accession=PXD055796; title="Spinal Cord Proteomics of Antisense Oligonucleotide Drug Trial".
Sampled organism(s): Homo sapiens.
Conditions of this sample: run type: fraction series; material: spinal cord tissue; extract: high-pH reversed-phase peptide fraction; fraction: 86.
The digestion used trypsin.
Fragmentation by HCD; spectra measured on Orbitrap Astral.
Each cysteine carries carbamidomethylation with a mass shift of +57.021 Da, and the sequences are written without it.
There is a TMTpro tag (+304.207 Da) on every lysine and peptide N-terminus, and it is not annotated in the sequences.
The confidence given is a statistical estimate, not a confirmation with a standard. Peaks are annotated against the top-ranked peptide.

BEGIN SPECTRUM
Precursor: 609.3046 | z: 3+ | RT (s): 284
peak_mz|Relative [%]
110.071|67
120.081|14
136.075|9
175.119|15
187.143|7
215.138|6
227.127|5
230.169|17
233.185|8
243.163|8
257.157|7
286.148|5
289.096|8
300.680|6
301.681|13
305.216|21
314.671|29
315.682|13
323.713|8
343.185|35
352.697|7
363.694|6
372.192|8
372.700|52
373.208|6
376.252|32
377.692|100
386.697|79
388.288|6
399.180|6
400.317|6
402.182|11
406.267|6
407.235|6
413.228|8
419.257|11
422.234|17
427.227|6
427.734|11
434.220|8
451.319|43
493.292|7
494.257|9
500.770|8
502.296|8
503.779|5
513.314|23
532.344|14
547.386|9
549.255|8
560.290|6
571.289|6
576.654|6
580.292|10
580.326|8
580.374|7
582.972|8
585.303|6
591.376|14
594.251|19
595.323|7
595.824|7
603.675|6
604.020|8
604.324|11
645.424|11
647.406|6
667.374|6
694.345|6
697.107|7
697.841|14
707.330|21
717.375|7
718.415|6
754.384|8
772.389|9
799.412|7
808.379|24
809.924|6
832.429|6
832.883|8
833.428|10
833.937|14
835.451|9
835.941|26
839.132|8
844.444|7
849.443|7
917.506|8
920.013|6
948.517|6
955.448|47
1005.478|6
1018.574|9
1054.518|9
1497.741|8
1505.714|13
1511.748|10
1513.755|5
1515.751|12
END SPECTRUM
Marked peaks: 175.119 = y1, 434.220 = y3, 594.251 = y4, 707.330 = y5, 808.379 = y6, 955.448 = y7, 1054.518 = y8, 376.252 = b1, 513.314 = b2, 257.157 = b2++, 314.671 = b3++, 343.185 = b4++, 772.389 = b5, 386.697 = b5++, 560.290 = b8++, 754.384 = b5-H2O, 377.692 = b5-H2O++, 427.227 = b6-H2O++, 500.770 = b7-H2O++, 187.143 = int. TL-CO, 215.138 = int. TL, 289.096 = int. CQ, 402.182 = int. LCQ, 110.071 = immonium H, 120.081 = immonium F, 305.216 = cleaved tag
Sequences that fit:
1. AHDGSVFTLCQMR	near certain, 99%
Chemical formula: C71[13C]7H125N21[15N]2O23S2 | Calculated monoisotopic mass: 1824.8936 Da | Explained intensity: 47% | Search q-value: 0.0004 | Organism: Homo sapiens | Order taken from the database: Q11-M12